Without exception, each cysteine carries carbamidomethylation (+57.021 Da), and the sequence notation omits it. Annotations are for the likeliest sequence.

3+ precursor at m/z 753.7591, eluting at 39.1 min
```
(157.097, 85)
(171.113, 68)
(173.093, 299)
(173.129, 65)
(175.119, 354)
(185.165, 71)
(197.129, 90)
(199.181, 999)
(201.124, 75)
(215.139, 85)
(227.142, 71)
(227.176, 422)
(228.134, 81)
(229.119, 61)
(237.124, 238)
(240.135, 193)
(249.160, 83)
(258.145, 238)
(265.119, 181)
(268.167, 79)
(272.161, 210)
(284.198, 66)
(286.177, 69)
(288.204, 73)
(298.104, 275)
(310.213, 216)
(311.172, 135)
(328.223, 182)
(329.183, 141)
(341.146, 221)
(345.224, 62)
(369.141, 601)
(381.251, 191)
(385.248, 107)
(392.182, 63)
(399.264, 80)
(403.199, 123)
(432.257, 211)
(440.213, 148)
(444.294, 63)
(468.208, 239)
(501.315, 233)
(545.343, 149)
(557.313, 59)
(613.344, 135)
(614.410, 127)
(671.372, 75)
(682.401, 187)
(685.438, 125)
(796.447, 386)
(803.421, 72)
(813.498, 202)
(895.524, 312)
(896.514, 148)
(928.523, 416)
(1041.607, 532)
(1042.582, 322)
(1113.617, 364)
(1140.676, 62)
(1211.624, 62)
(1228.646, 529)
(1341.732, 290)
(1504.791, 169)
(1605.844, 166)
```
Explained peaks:
  175.119 y1 +R
  345.224 y3 +AV
  432.257 y4 +S
  545.343 y5 +L
  682.401 y6 +H
  796.447 y7 +N
  1042.582 y9 +FV
  1113.617 y10 +A
  557.313 y10^2
  1228.646 y11 +D
  1341.732 y12 +L
  671.372 y12^2
  1504.791 y13 +Y
  1605.844 y14 +T
  803.421 y14^2
  227.176 b2 +LI
  328.223 b3 +T
  399.264 b4 +A
  1211.624 y11-NH3
  310.213 b3-H2O
  381.251 b4-H2O
  199.181 a2
  157.097 internal VG
  171.113 internal AV
  173.093 internal TA
  173.129 internal VT-CO
  197.129 internal IT-H2O
  201.124 internal VT
  215.139 internal IT
  228.134 internal AVG
  229.119 internal LD
  237.124 internal TY-CO
  240.135 internal GVT-H2O
  258.145 internal GVT
  265.119 internal TY
  268.167 internal ITA-H2O
  272.161 internal TAV
  286.177 internal ITA
  329.183 internal TAVG
  385.248 internal ITAV
  392.182 internal YLD
Ranking:
1. LITAVGVTYLDAFVNHLSAVR, probability 99%
Matched intensity: 64%
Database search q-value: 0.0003
Protein match: TonB-dependent receptor (NITMOv2_1614, A0A0K2GAR6)
Species: Nitrospira moscoviensis
Observed mass: 2258.255 Da

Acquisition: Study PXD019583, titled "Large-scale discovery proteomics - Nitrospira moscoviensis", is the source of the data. Origin (species): Nitrospira moscoviensis. Sample details: strain: M-1; genome: NZ_CP011801.1; material: cells; medium: NOB mineral salts medium with nitrite; setting: membrane bioreactor, steady state; extract: membrane protein fraction (DDM solubilised). Digestion of the proteins employed trypsin. Analysis was carried out on Q Exactive.